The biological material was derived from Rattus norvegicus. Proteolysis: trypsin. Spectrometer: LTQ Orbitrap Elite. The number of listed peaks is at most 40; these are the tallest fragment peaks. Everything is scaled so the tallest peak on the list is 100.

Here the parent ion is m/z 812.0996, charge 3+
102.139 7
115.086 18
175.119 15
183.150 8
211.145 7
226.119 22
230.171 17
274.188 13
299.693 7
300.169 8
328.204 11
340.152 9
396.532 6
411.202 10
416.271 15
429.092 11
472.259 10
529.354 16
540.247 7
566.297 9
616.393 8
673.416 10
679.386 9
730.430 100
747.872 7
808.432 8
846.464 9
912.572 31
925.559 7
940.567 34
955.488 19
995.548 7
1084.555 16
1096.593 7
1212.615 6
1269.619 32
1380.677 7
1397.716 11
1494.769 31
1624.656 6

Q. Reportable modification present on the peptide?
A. Yes, as follows: a TMT 6/10/11-plex tag on the N-terminus.

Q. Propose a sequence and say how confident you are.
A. (tmt)-SVLSGGPLPQGQEFELYEVR 0.99

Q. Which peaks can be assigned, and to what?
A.
| m/z | ion |
|---|---|
| 175.119 | y1 |
| 183.150 | int(PL-CO) |
| 211.145 | int(PL) |
| 226.119 | int(PQ) |
| 230.171 | cleaved tag |
| 274.188 | y2 |
| 411.202 | int(PQGQ) |
| 416.271 | b2 |
| 529.354 | b3 |
| 540.247 | int(PQGQE) |
| 566.297 | y4 |
| 616.393 | b4 |
| 673.416 | b5 |
| 679.386 | y5 |
| 730.430 | b6 |
| 747.872 | y12(2+) |
| 808.432 | y6 |
| 912.572 | a8 |
| 940.567 | b8 |
| 955.488 | y7 |
| 1084.555 | y8 |
| 1212.615 | y9 |
| 1269.619 | y10 |
| 1380.677 | y11-NH3 |

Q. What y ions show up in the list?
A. y1, y2, y4, y5, y6, y7, y8, y9, y10 and y12.

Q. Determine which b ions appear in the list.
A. b2, b3, b4, b5, b6 and b8.